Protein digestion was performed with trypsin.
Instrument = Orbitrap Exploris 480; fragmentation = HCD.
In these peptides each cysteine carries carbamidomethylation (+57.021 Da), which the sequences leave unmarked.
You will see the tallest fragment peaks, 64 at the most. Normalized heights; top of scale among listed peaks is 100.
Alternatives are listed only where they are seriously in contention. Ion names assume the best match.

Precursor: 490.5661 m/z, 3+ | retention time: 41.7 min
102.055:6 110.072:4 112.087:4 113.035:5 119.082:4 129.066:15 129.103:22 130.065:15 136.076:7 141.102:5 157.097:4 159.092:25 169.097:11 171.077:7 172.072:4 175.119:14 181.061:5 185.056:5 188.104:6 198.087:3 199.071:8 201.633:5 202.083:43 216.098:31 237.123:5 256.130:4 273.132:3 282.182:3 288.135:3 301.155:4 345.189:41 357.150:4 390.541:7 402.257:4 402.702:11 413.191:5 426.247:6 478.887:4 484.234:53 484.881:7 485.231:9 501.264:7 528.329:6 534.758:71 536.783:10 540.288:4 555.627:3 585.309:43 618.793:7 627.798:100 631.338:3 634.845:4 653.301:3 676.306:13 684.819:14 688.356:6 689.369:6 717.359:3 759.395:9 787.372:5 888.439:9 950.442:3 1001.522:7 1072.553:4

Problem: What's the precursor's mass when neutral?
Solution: From (m/z − 1.00728) × 3 we get 1468.676 Da.

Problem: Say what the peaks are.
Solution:
175.119: y1 +R
402.257: y3 +AR
201.633: y3++
689.369: y6 +SAE
345.189: y6++
402.702: y7++ +D
484.234: y8++ +Y
534.758: y9++ +T
627.798: y10++ +W
684.819: y11++ +N
216.098: b2 +TN
585.309: y5-NH3
787.372: y7-NH3
950.442: y8-NH3
618.793: y10-H2O++
676.306: y11-NH3++
198.087: b2-H2O
199.071: b2-NH3
188.104: a2
288.135: int(WT)
102.055: imm. E
112.087: imm. R-NH3
136.076: imm. Y
159.092: imm. W

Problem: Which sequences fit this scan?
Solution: TNWTYDSAEARR
Match probability: 99%
Next best: none

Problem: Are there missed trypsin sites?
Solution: Yes; the enzyme missed 1, after R11.

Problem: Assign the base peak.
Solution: That peak, m/z 627.798, is y10++: the last 10 residues (WTYDSAEARR), charge 2+.

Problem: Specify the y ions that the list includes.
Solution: y1, y3, y6, y7, y8, y9, y10 and y11.